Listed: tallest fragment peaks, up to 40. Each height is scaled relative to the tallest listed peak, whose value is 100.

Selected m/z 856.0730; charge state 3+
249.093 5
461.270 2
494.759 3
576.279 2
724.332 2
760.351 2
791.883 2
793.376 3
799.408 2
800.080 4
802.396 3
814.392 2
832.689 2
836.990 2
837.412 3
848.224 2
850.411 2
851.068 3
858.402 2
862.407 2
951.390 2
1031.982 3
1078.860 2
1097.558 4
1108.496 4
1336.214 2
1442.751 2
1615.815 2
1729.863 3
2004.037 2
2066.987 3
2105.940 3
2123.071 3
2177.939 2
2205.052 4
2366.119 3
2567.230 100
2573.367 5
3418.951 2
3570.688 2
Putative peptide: (-17.03)-QHIVNDM(+15.99)NPGNLHLFINAYNSR, 0.90
Mods: cyclisation to pyroglutamate on the N-terminus and oxidation on M7 | Formula: C112H168N34O34S | Calculated monoisotopic mass: 2565.2183 Da | Backbone bonds with an ion: 9 of 21 | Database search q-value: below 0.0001 | Protein match: Protein NDRG1 (NDRG1, Q92597) | Position in protein: 213-234 | Stretches of unproven order: Q1-H2, N5-M7, P9-H13, N17-R22
Peak identities: b2 at 249.093, y6 at 724.332, b14^2+ at 791.883, y14-H2O^2+ at 799.408, y7 at 837.412, precursor-NH3^3+ at 850.411, b8 at 951.390, y9 at 1097.558, y14 at 1615.815, y15 at 1729.863, y18 at 2105.940, y19 at 2205.052

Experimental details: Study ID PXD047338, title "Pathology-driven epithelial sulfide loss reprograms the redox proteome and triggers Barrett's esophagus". organism=Homo sapiens. Sample conditions: material: esophageal biopsy. Digestion: trypsin. Run on timsTOF Pro 2.